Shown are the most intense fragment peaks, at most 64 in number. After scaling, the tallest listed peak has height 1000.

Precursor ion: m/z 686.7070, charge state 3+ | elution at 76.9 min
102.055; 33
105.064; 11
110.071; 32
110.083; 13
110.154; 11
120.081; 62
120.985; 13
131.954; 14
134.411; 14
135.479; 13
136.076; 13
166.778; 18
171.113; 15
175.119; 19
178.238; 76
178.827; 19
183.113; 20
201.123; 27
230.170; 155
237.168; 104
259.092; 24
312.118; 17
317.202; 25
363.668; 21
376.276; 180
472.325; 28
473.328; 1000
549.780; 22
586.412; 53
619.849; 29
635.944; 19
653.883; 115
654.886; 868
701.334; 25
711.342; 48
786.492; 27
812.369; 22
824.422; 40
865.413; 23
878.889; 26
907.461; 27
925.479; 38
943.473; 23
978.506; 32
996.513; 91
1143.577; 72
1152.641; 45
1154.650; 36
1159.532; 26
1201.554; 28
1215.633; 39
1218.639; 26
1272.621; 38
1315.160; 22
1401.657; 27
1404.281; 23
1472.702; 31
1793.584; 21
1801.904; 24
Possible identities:
* ISASSQHLTAFEEAIPK(tmt) (confidence 99%)
Calculated monoisotopic mass: 2057.0996 Da
Bond coverage: 11 of 16
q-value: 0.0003
Peak labels: 102.055 = imm. E | 110.071 = imm. H | 120.081 = imm. F | 183.113 = b2-H2O | 201.123 = b2 | 230.170 = tag ion | 237.168 = y2++ | 259.092 = int EE | 376.276 = y1 | 473.328 = y2 | 586.412 = y3 | 701.334 = b13++ | 711.342 = b7 | 786.492 = y5 | 824.422 = b8 | 907.461 = b9-H2O | 925.479 = b9 | 978.506 = b10-H2O | 996.513 = b10 | 1143.577 = b11 | 1272.621 = b12 | 1401.657 = b13 | 1472.702 = b14

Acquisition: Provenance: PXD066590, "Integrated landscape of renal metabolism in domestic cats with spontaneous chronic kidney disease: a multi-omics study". Material from Felis catus was analysed. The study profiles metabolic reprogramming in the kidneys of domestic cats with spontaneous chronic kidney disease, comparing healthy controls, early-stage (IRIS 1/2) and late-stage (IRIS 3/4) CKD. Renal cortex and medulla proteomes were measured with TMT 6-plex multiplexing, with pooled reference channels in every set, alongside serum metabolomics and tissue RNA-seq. Sample details: material: kidney medulla. Protein digestion was performed with trypsin. The instrument used was Orbitrap Fusion Lumos.